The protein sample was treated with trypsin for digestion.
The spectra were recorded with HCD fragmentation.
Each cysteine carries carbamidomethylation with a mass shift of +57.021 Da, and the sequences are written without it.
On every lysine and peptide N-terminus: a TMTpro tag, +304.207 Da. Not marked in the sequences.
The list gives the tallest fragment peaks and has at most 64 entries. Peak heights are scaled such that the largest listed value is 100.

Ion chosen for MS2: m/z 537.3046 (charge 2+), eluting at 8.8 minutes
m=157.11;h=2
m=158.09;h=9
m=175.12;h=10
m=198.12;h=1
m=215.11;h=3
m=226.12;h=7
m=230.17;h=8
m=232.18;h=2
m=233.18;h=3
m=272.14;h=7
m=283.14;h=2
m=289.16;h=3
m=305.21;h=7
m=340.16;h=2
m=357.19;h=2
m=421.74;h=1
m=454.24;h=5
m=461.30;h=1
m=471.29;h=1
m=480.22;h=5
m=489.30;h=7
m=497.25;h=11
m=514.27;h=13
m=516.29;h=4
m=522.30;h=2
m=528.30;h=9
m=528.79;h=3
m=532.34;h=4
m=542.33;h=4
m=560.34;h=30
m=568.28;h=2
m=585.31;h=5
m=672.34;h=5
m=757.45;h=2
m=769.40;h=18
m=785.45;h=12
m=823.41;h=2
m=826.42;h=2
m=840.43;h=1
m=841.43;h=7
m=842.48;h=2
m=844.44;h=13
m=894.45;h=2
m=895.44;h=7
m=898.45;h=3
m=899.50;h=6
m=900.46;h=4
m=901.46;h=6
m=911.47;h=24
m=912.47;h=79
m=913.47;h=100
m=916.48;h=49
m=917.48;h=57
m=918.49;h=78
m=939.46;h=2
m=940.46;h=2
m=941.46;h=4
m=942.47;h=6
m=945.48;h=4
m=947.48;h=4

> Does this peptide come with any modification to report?
Nope.

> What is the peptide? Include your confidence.
* PSAPQGGR 99%

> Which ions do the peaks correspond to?
560.34 is b3; 514.27 is y5; 785.45 is b5; 497.25 is y5-NH3; 175.12 is y1; 158.09 is y1-NH3; 528.30 is p-H2O^2; 305.21 is tag ion; 489.30 is b2; 272.14 is y3-NH3; 899.50 is b7; 672.34 is y7; 585.31 is y6; 532.34 is a3; 542.33 is b3-H2O; 528.79 is p-NH3^2; 289.16 is y3; 215.11 is y2-NH3; 283.14 is internal PQG; 842.48 is b6; 568.28 is y6-NH3; 340.16 is internal PQGG; 757.45 is a5; 157.11 is y1-H2O; 471.29 is b2-H2O; 461.30 is a2

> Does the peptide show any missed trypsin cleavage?
No.

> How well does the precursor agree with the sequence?
The theoretical m/z is 537.3048, which gives an error of -0.3 ppm.

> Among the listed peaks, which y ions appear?
y1, y3, y5, y6 and y7.

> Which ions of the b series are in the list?
b2, b3, b5, b6 and b7.